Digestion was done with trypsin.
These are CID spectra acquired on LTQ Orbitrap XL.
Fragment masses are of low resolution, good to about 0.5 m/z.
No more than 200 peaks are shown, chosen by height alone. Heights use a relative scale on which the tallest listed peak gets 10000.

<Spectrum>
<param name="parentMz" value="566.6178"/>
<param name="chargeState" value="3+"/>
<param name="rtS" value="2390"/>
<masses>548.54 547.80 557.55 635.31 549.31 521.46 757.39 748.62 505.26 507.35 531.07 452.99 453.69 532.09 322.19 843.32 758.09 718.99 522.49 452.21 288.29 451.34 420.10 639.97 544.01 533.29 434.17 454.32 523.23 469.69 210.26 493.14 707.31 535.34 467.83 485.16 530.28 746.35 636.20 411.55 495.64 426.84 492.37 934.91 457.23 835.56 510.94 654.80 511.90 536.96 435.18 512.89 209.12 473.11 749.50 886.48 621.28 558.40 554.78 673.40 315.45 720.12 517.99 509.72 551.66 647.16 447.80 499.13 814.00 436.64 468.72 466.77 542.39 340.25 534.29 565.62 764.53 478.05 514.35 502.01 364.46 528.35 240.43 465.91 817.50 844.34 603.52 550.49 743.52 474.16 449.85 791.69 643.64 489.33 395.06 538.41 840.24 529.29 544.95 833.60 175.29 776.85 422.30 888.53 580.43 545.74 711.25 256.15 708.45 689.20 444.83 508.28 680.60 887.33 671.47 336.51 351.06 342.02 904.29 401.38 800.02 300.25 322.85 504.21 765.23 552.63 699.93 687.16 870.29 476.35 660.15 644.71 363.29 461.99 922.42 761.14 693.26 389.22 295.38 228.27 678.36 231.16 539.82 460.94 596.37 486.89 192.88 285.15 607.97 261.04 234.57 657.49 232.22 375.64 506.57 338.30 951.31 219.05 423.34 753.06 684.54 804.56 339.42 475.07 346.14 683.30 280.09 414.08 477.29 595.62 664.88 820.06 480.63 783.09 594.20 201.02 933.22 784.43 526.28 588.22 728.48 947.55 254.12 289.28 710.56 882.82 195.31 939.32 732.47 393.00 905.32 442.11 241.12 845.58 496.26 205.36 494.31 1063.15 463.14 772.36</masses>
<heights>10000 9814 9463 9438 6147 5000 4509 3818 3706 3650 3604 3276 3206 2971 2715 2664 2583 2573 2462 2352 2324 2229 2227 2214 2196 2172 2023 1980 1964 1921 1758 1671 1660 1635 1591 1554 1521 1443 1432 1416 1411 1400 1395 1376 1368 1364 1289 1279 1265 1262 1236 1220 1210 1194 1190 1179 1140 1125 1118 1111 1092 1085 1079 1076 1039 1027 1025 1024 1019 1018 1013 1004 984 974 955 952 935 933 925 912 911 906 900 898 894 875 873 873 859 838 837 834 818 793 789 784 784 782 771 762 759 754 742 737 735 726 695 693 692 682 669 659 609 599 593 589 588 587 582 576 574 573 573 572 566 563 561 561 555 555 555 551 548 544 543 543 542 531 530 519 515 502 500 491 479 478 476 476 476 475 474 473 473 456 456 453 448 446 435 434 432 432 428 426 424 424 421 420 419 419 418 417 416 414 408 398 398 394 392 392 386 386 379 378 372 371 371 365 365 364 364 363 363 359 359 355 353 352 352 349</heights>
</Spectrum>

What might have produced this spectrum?
1) AIDM(+15.99)FLKVEGASGESK | 0.95

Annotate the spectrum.
300.25 -> b_3+, 420.10 -> y_4+, 467.83 -> b_8++, 505.26 -> y_14+++, 507.35 -> y_5+, 508.28 -> y_5+ iso1, 594.20 -> b_5+, 635.31 -> y_7+, 636.20 -> y_7+ iso1, 639.97 -> b_12++, 707.31 -> b_6+, 708.45 -> b_6+ iso1, 757.39 -> y_14++, 814.00 -> y_15++, 835.56 -> b_7+

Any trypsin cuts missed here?
n = 1; after K7.